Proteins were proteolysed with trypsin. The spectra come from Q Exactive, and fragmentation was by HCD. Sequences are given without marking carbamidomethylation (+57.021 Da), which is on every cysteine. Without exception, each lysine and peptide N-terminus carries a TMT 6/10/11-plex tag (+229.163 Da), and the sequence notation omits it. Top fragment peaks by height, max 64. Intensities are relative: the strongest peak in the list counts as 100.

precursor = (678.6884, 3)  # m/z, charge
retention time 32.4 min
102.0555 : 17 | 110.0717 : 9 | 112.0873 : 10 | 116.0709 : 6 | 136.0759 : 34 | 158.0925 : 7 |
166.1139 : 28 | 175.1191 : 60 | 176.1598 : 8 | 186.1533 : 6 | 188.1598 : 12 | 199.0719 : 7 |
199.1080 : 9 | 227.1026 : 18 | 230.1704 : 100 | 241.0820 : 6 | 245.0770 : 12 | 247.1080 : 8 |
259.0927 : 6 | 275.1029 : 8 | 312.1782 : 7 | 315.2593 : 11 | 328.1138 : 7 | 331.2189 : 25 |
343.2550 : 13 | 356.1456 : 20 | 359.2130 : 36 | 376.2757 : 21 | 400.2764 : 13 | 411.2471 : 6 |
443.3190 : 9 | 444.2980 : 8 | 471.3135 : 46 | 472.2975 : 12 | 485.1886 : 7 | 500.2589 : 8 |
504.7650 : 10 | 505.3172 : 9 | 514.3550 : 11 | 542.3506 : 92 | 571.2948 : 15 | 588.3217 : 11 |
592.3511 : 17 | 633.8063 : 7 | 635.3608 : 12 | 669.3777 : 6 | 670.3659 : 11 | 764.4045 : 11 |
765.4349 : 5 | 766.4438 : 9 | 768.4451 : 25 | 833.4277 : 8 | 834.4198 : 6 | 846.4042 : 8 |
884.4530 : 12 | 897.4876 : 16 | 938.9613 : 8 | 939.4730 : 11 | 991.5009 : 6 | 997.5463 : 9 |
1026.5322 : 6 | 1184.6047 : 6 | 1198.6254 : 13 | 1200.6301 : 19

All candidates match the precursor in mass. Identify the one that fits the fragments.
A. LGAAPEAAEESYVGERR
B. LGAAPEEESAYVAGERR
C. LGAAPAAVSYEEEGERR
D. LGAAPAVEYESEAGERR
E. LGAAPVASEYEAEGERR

The answer is B. Matches (b and y ions) = 10 for A, 15 for B, 8 for C, 9 for D and 8 for E.

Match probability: 99%
Labelled peaks: 175.12: y1, 331.22: y2, 166.11: y2(2+), 588.32: y5, 504.77: y9(2+), 633.81: y11(2+), 846.40: y16(2+), 343.26: b1, 400.28: b2, 471.31: b3, 542.35: b4, 768.45: b6, 897.49: b7, 1026.53: b8, 1184.60: b10, 158.09: y1-17, 500.26: y4-17, 571.29: y5-17, 669.38: y6-18, 670.37: y6-17, 833.43: y7-17, 991.50: y9-17, 315.26: a1, 443.32: a3, 514.36: a4, 199.11: int PE-28, 227.10: int PE, 241.08: int EE-18, 259.09: int EE, 356.15: int PEE, 485.19: int PEEE, 102.06: E immonium, 112.09: R-17 immonium, 136.08: Y immonium, 230.17: cleaved tag